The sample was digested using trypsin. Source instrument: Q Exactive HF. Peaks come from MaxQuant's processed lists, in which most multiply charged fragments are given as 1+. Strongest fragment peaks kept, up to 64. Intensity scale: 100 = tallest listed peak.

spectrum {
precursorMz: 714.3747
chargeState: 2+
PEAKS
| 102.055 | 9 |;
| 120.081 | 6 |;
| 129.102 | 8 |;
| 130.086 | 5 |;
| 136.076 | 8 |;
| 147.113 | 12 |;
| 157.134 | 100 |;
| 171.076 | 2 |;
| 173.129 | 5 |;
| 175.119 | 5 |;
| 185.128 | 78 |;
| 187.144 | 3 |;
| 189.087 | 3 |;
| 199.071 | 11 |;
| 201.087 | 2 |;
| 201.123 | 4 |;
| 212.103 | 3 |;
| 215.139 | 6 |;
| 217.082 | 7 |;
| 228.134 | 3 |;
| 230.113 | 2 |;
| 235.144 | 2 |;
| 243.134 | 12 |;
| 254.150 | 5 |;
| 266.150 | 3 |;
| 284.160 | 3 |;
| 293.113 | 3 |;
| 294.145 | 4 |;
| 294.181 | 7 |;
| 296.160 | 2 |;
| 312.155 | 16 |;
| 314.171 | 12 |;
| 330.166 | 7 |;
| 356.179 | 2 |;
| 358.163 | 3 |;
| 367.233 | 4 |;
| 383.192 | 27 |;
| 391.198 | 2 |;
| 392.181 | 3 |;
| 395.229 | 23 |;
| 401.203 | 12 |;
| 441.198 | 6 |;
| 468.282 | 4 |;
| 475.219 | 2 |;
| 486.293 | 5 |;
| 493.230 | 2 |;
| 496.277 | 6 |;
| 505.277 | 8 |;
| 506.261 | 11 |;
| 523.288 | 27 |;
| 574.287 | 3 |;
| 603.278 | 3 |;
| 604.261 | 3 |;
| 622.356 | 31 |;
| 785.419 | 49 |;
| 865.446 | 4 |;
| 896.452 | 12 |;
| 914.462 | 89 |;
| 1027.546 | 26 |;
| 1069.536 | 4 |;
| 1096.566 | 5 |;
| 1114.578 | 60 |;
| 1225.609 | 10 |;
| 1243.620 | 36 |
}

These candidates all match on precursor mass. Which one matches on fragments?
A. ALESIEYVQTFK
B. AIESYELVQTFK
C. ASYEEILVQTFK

Candidate A. Series b and y, matched ions: 13 for A, 11 for B and 5 for C.

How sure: very strong
Fragment matches: [(147.113, "y1 +K"), (294.181, "y2 +F"), (395.229, "y3 +T"), (523.288, "y4 +Q"), (622.356, "y5 +V"), (785.419, "y6 +Y"), (914.462, "y7 +E"), (1027.546, "y8 +I"), (1114.578, "y9 +S"), (1243.620, "y10 +E"), (185.128, "b2 +AL"), (314.171, "b3 +E"), (401.203, "b4 +S"), (129.102, "y1-H2O"), (130.086, "y1-NH3"), (505.277, "y4-H2O"), (506.261, "y4-NH3"), (896.452, "y7-H2O"), (1096.566, "y9-H2O"), (1225.609, "y10-H2O"), (296.160, "b3-H2O"), (383.192, "b4-H2O"), (496.277, "b5-H2O"), (157.134, "a2"), (173.129, "int. SI-CO"), (189.087, "int. ES-CO"), (199.071, "int. ES-H2O"), (201.123, "int. SI"), (212.103, "int. QT-H2O"), (215.139, "int. LE-CO"), (217.082, "int. ES"), (228.134, "int. VQ"), (230.113, "int. QT"), (243.134, "int. LE"), (293.113, "int. EY"), (312.155, "int. LES-H2O"), (330.166, "int. LES"), (391.198, "int. YVQ"), (392.181, "int. EYV"), (493.230, "int. SIEY"), (102.055, "imm(E)"), (120.081, "imm(F)"), (136.076, "imm(Y)")]